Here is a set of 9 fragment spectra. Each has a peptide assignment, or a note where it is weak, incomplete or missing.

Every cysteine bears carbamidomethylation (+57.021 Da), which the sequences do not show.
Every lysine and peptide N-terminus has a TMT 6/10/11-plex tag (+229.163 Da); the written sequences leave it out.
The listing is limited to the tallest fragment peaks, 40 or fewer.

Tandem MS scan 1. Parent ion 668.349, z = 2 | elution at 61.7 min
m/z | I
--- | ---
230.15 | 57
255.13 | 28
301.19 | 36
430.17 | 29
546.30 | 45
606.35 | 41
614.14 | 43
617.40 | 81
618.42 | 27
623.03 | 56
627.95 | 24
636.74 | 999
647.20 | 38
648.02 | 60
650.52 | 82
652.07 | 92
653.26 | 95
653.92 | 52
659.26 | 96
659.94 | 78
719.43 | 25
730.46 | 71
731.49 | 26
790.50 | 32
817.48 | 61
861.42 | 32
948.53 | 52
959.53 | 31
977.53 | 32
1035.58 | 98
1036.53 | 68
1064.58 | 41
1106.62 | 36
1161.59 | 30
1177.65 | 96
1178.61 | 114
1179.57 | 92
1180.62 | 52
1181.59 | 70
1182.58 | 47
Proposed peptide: ASSAALSCSPR
Conf.: firm, 99%
Bonds covered: 10 of 10
What each peak is: 1035.58 y(10), 659.26 parent-18(2+), 617.40 b(5), 730.46 b(6), 817.48 b(7), 948.53 y(9), 546.30 b(4), 1064.58 b(9), 606.35 y(5), 301.19 b(1), 977.53 b(8), 790.50 y(7), 861.42 y(8), 959.53 b(8)-18, 1161.59 b(10), 255.13 y(2)-17, 618.42 b(5) M+1, 731.49 b(6) M+1, 719.43 y(6)

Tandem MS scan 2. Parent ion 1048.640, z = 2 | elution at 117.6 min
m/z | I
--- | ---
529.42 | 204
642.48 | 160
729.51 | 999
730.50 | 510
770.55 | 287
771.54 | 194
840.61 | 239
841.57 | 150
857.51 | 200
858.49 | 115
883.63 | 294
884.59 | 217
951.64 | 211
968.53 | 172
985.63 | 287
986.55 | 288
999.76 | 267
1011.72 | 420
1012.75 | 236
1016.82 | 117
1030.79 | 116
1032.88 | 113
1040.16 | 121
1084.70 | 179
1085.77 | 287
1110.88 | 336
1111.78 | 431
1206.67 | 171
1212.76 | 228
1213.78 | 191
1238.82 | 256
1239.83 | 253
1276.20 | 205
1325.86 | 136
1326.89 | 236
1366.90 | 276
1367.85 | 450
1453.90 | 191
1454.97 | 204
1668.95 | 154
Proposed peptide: VVTIQLQVQQPQQK picked at isotope +1
Conf.: firm, 98%
Bonds covered: 8 of 13
What each peak is: 729.51 y(4), 730.50 y(4) M+1, 1011.72 b(7), 1110.88 b(8), 883.63 b(6), 770.55 b(5), 985.63 y(6), 1366.90 b(10), 1238.82 b(9), 840.61 y(5)-17, 1012.75 b(7) M+1, 1212.76 y(8), 529.42 b(3), 1454.97 y(10) M+1, 857.51 y(5), 1213.78 y(8) M+1, 1453.90 y(10), 1084.70 y(7), 968.53 y(6)-17, 642.48 b(4), 841.57 y(5)-17 M+1, 1325.86 y(9), 858.49 y(5) M+1

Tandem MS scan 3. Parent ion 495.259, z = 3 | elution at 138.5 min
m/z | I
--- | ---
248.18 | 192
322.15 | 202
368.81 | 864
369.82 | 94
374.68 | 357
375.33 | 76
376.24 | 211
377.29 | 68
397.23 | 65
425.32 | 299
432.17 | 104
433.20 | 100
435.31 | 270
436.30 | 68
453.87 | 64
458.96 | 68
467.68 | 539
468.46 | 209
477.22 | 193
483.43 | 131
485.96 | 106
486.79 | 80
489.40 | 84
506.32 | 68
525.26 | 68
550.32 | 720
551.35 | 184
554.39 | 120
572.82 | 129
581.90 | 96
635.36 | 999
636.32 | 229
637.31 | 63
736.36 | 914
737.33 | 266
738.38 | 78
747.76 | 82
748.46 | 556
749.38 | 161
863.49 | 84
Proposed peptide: FEELN(+0.98)ADLFR
Conf.: firm, 98%
Bonds covered: 8 of 9
What each peak is: 635.36 b(3), 736.36 y(6), 368.81 y(6)(2+), 550.32 y(4), 748.46 b(4), 467.68 b(6)(2+), 425.32 y(7)(2+), 435.31 y(3), 737.33 y(6) M+1, 636.32 b(3) M+1, 322.15 y(2), 551.35 y(4) M+1, 749.38 b(4) M+1, 572.82 b(8)-18(2+), 554.39 y(9)(2+), 432.17 b(5)(2+), 581.90 b(8)(2+), 489.40 parent-18(3+), 863.49 b(5), 506.32 b(2), 458.96 b(6)-18(2+), 525.26 b(7)(2+), 436.30 y(3) M+1, 377.29 b(1)

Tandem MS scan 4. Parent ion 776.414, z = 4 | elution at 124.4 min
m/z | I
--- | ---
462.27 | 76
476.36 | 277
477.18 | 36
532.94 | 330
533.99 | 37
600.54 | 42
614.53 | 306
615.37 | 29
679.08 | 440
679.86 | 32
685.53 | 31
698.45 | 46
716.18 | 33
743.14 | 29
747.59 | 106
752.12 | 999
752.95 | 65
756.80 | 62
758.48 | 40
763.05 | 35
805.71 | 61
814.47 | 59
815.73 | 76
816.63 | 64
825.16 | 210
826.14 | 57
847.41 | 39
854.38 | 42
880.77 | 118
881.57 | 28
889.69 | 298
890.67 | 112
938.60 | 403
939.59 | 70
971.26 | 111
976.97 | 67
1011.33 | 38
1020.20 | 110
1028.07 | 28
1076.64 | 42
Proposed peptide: LTIQEHLYPAPSS(+79.97)PEKEQLLDR
Conf.: fair, 80%
Could also be: LTIQEHLYPAPS(+79.97)SPEKEQLLDR (speculative, 10%)
These differ only in where the modification sits.
What each peak is, assuming the first: 752.12 parent-98(4+), 679.08 y(9)(2+), 532.94 b(7)(2+), 614.53 b(8)(2+), 889.69 y(14)-98(2+) or y(13)(2+), 476.36 b(6)(2+), 825.16 b(13)-98(2+), 971.26 y(15)-98(2+), 1020.20 y(15)(2+), 814.47 b(5), 698.45 b(10)(2+), 1076.64 y(16)(2+), 685.53 b(4)

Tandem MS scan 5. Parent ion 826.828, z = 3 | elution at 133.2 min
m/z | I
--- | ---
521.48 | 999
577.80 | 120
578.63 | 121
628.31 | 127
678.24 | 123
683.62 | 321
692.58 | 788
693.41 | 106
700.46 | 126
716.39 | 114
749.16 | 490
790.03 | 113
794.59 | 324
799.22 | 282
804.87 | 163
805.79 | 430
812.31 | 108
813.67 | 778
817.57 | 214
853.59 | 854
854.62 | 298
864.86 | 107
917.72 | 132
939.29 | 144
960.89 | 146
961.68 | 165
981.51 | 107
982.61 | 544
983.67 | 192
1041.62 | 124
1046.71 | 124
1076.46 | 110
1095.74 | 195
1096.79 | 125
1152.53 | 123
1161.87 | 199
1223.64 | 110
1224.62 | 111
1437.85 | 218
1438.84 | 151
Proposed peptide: LKPEDITQIQ(+0.98)PQQLVLR
Conf.: good, 90%
Bonds covered: 9 of 16
What each peak is: 521.48 b(5)(2+), 853.59 y(7), 692.58 b(8)(2+), 813.67 b(10)(2+), 982.61 y(8), 749.16 b(9)(2+), 683.62 b(8)-18(2+) or b(2)-17, 854.62 y(7) M+1, 1437.85 y(12), 1095.74 y(9), 983.67 y(8) M+1, 1438.84 y(12) M+1, 628.31 y(5) or b(7)(2+), 700.46 b(2), 1096.79 y(9) M+1, 1046.71 b(14)(2+), 1041.62 b(5), 1152.53 b(16)(2+), 577.80 b(6)(2+), 1223.64 y(10)

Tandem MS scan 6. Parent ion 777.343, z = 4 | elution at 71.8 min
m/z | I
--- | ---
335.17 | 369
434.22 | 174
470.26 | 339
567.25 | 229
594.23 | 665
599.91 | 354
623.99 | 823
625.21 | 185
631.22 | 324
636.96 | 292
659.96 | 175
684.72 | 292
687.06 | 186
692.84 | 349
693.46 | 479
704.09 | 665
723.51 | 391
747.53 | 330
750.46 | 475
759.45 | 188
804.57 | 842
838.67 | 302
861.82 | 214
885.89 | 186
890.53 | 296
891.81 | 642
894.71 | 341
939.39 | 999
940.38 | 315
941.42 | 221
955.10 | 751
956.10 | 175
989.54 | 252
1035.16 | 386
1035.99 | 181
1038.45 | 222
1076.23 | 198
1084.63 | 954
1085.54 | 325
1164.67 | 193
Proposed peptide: KENSSEICSNN(+0.98)GECVCGQCVCR
Conf.: good, 85%
Could also be: KENSSEICSN(+0.98)NGECVCGQCVCR (speculative, 10%)
These differ only in where the modification sits.
Bonds covered: 14 of 21
What each peak is, assuming the first: 939.39 y(7), 1084.63 b(15)(2+), 804.57 b(10)(2+), 623.99 b(7)(2+), 955.10 b(13)(2+), 704.09 b(8)(2+), 594.23 y(4), 750.46 y(12)(2+), 1035.16 b(14)(2+), 335.17 y(2), 599.91 y(9)(2+), 692.84 y(11)(2+), 470.26 y(7)(2+), 747.53 b(9)(2+), 940.38 y(7) M+1, 890.53 b(12)(2+), 567.25 b(6)(2+), 1038.45 y(8), 861.82 b(11)(2+), 1164.67 b(16)(2+), 434.22 y(3)

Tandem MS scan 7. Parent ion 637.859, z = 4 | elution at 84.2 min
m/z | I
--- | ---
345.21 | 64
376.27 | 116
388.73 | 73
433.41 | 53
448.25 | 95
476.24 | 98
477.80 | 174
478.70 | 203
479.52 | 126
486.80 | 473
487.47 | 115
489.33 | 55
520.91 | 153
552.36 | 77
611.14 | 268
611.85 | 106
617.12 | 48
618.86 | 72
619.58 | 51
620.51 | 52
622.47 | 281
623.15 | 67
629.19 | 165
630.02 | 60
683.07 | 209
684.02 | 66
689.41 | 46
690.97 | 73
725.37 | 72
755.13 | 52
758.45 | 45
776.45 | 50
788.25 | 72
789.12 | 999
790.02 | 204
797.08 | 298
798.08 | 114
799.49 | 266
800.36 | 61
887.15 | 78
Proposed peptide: DKLPQPVQPDPVSH(+15.99)CK
Conf.: good, 90%
Bonds covered: 8 of 15
What each peak is: 789.12 b(10)(2+), 486.80 y(6)(2+), 683.07 b(8)(2+), 520.91 b(5)(2+), 376.27 y(1), 887.15 b(12)(2+), 388.73 y(4)(2+), 618.86 b(7)(2+), 345.21 b(1), 755.13 y(11)(2+), 776.45 y(4), 689.41 y(3), 758.45 y(4)-18

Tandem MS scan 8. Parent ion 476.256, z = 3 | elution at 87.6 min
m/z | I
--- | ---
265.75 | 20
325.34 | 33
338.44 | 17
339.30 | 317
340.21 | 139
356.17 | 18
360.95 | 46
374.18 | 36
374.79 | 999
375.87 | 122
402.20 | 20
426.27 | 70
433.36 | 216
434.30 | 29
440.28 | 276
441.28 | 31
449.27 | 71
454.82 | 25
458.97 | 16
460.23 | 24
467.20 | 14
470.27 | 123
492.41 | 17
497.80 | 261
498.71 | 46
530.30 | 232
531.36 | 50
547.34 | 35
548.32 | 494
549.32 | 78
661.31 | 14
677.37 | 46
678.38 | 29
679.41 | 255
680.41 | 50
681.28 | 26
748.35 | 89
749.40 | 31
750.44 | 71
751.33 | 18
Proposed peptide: YHFAMN(+0.98)GK
Conf.: firm, 99%
Bonds covered: 5 of 7
What each peak is: 374.79 b(4)(2+), 548.32 y(3), 339.30 b(3)(2+), 440.28 b(5)(2+), 497.80 b(6)(2+), 679.41 y(4), 530.30 b(2), 433.36 y(2), 470.27 parent-18(3+), 748.35 b(4), 549.32 y(3) M+1, 750.44 y(5), 449.27 y(6)(2+), 680.41 y(4) M+1, 677.37 b(3), 749.40 b(4) M+1, 434.30 y(2) M+1, 751.33 y(5) M+1

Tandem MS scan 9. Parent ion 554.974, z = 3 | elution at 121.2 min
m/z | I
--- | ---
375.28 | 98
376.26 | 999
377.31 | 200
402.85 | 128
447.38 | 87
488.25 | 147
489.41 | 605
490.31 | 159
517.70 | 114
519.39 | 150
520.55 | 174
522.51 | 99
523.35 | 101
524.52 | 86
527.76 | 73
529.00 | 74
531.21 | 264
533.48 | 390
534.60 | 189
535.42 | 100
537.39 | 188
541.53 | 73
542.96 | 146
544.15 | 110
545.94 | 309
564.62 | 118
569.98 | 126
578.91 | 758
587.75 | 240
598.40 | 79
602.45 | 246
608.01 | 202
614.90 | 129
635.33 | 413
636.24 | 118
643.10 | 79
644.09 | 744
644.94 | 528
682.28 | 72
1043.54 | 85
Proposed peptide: WAEDQN(+0.98)SLLK
Conf.: fair, 70%
Could also be: WAEDQ(+0.98)NSLLK (speculative, 15%)
These differ only in where the modification sits.
What each peak is, assuming the first: 376.26 y(1), 578.91 b(8)-18(2+), 644.09 b(9)(2+), 489.41 y(2), 635.33 b(9)-18(2+), 531.21 b(7)(2+), 602.45 y(3), 587.75 b(8)(2+), 377.31 y(1) M+1, 490.31 y(2) M+1, 402.85 y(5)(2+), 522.51 b(7)-18(2+), 1043.54 b(7)-18, 598.40 b(3)-18

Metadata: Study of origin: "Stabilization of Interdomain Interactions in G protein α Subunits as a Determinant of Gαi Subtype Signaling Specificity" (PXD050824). The biological material was derived from Homo sapiens. Enzyme: trypsin. The instrument in this experiment was Orbitrap Fusion; ions were fragmented by CID. MS2 resolution: low (0.5 m/z tolerance).